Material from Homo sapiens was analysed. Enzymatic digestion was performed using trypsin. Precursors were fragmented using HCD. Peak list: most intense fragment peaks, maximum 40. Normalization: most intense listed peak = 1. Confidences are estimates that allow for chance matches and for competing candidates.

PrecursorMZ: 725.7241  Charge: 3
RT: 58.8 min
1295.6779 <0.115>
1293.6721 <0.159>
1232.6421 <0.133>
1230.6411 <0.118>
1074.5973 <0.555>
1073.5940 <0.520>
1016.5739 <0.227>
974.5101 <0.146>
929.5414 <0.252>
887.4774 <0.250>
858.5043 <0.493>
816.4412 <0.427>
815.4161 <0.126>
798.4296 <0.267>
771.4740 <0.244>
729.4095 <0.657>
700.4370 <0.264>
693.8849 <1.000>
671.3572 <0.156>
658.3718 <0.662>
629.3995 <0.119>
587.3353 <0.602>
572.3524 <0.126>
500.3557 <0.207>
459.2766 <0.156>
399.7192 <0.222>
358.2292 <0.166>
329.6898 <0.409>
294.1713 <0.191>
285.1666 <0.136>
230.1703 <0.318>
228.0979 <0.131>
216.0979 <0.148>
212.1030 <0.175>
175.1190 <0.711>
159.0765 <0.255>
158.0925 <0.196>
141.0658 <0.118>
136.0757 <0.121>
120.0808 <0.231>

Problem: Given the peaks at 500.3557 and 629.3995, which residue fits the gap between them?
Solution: The gap is 129.0438, which matches glutamate (E), residue mass 129.0426.

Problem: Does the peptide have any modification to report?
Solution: Modified: yes (a TMT 6/10/11-plex tag on the N-terminus).

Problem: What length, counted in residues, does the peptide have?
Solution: It contains 20 residues.

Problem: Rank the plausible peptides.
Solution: (+229.16)-QTQAASASQGSASAAEVLLR - 0.99

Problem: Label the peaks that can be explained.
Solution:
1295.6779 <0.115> [?]
1293.6721 <0.159> [?]
1232.6421 <0.133> [?]
1230.6411 <0.118> [?]
1074.5973 <0.555> [y11 iso1]
1073.5940 <0.520> [y11]
1016.5739 <0.227> [y10]
974.5101 <0.146> [b8]
929.5414 <0.252> [y9]
887.4774 <0.250> [b7]
858.5043 <0.493> [y8]
816.4412 <0.427> [b6]
815.4161 <0.126> [?]
798.4296 <0.267> [b6-H2O]
771.4740 <0.244> [y7]
729.4095 <0.657> [b5]
700.4370 <0.264> [y6]
693.8849 <1.000> [?]
671.3572 <0.156> [y14-H2O++]
658.3718 <0.662> [b4]
629.3995 <0.119> [y5]
587.3353 <0.602> [b3]
572.3524 <0.126> [?]
500.3557 <0.207> [y4]
459.2766 <0.156> [b2]
399.7192 <0.222> [?]
358.2292 <0.166> [b1]
329.6898 <0.409> [?]
294.1713 <0.191> [?]
285.1666 <0.136> [?]
230.1703 <0.318> [intact tag]
228.0979 <0.131> [?]
216.0979 <0.148> [internal-SQ]
212.1030 <0.175> [?]
175.1190 <0.711> [y1]
159.0765 <0.255> [internal-AS]
158.0925 <0.196> [y1-NH3]
141.0658 <0.118> [internal-AS-H2O]
136.0757 <0.121> [?]
120.0808 <0.231> [?]

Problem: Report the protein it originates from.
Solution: BOS complex subunit NCLN (NCLN, Q969V3), residues 158 to 177.

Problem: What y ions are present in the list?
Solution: y1, y4, y5, y6, y7, y8, y9, y10 and y11.